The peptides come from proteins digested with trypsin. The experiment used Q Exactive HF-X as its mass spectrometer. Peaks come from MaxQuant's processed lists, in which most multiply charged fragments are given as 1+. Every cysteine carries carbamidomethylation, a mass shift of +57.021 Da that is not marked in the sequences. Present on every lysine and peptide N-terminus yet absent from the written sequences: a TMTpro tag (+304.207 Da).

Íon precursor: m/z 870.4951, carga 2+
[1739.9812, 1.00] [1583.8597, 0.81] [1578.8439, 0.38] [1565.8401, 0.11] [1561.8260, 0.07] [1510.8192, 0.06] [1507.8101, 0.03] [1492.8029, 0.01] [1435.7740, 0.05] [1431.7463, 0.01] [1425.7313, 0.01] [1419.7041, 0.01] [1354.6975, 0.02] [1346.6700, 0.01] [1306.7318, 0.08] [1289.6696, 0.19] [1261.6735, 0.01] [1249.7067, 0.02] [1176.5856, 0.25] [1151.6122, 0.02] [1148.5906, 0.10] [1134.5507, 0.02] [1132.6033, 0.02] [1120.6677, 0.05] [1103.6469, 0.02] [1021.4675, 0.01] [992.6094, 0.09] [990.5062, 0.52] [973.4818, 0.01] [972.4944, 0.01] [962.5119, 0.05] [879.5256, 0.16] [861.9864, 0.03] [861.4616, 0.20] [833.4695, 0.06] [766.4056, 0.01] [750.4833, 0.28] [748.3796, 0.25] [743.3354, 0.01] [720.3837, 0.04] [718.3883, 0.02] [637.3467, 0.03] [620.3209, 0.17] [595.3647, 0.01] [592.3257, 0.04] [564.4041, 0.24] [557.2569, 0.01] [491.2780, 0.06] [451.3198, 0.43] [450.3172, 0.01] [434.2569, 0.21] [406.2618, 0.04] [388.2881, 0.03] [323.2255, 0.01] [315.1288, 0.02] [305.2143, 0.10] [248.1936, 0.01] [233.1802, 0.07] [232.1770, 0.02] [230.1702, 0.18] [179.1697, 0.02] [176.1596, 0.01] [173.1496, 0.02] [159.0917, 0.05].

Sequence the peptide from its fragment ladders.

The precursor at m/z 870.4951, charge 2+, has a neutral mass of 1738.976 Da.

y series | from C-terminus | start H2O + H+ (19.018):
y1 451.3198: +432.3020 = K(+304.21)
y2 564.4041: +113.0843 = L/I
y3 750.4833: +186.0792 = W
y4 879.5256: +129.0423 = E
y5 992.6094: +113.0838 = L/I
y6 1120.6677: +128.0583 = Q
y7 1249.7067: +129.0390 = E
y8 1306.7318: +57.0251 = G
Delta mass, final y ion to intact peptide (MH+): 433.25 = E with the terminal +304.21

Here is the b series, read from the N-terminus and starting from a proton (1.007):
b1 434.2569: +433.2496 = E with the terminal +304.21
b2 491.2780: +57.0211 = G
b3 620.3209: +129.0429 = E
b4 748.3796: +128.0587 = Q
b5 861.4616: +113.0820 = L/I
b6 990.5062: +129.0446 = E
b7 1176.5856: +186.0794 = W
b8 1289.6696: +113.0840 = L/I
Mass difference, last b ion to MH+ minus H2O: 432.30 = K(+304.21)

The match is the peptide EGEQLEWLK. Its calculated mass is 1738.975 Da. Caveat: nothing in these steps tells L from I.

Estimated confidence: 99%
Peak annotations:
  159.0917 imm. W
  305.2143 cleaved tag
  315.1288 internal GEQ
  406.2618 a1+
  434.2569 b1+
  451.3198 y1+
  491.2780 b2+
  564.4041 y2+
  592.3257 a3+
  620.3209 b3+
  720.3837 a4+
  748.3796 b4+
  750.4833 y3+
  833.4695 a5+
  861.4616 b5+
  861.9864 parent-NH3++
  879.5256 y4+
  962.5119 a6+
  972.4944 b6-H2O+
  973.4818 b6-NH3+
  990.5062 b6+
  992.6094 y5+
  1103.6469 y6-NH3+
  1120.6677 y6+
  1148.5906 a7+
  1176.5856 b7+
  1249.7067 y7+
  1261.6735 a8+
  1289.6696 b8+
  1306.7318 y8+
  1739.9812 parent+